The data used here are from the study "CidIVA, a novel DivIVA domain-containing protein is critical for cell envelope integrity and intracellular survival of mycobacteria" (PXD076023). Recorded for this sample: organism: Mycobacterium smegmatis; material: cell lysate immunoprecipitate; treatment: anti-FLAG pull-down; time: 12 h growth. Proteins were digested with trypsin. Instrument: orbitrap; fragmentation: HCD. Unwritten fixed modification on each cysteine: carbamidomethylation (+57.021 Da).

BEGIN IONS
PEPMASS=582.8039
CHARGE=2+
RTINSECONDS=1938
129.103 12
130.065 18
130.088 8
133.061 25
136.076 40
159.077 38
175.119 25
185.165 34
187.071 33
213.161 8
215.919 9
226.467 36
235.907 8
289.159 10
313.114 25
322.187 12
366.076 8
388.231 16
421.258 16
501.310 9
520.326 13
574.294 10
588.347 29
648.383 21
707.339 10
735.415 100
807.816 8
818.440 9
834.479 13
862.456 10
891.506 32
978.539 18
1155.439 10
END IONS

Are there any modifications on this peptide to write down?
Nope.

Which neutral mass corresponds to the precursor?
1163.593 Da [(m/z − 1.00728) × 2].

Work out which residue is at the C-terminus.
Residue: arginine (R).

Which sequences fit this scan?
#1 DASGVSQVVFR | 99%

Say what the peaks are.
159.08 = a2+ | 175.12 = y1+ | 187.07 = b2+ | 313.11 = b4-H2O+ | 322.19 = y2+ | 421.26 = y3+ | 520.33 = y4+ | 574.29 = precursor-NH3++ | 648.38 = y5+ | 735.42 = y6+ | 834.48 = y7+ | 891.51 = y8+ | 978.54 = y9+

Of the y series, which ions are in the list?
y1, y2, y3, y4, y5, y6, y7, y8 and y9.

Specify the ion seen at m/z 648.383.
The ion y5+ accounts for m/z 648.383: the last 5 residues (QVVFR), charge 1+.